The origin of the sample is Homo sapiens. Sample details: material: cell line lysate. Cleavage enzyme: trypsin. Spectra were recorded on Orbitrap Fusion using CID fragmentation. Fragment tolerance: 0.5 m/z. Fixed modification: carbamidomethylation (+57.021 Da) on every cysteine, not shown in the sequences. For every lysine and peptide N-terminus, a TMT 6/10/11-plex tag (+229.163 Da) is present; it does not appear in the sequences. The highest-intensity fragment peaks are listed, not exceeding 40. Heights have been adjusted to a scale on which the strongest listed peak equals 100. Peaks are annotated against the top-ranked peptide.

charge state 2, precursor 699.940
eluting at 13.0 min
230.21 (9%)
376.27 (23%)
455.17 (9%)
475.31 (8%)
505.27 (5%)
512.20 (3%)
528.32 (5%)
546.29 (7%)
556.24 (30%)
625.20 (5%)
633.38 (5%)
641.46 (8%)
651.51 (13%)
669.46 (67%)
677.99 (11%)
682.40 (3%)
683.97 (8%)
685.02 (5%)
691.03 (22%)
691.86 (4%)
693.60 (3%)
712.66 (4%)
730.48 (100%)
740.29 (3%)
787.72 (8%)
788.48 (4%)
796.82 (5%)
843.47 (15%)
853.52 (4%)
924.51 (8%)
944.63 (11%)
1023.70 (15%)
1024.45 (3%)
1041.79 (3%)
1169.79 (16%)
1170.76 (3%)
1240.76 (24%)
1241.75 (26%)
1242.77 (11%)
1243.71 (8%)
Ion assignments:
m/z 376.27: y_1
m/z 475.31: y_2
m/z 546.29: y_3
m/z 633.38: y_4
m/z 730.48: y_5
m/z 843.47: y_6
m/z 944.63: y_7
m/z 455.17: b_2
m/z 556.24: b_3
m/z 669.46: b_4
m/z 853.52: b_6
m/z 924.51: b_7
m/z 1023.70: b_8
m/z 651.51: b_4-H2O
m/z 641.46: a_4
m/z 691.03: precursor-H2O++
Proposed peptide: PQTLPSAVK
Chance of being right: 0.99
Modified residues: only the fixed ones
Molecular formula: C58[13C]8H113N13[15N]2O17
Calculated monoisotopic mass: 1397.8648 Da
Explained intensity: 66%
Cleavages seen: 7 of 8
Organism: Homo sapiens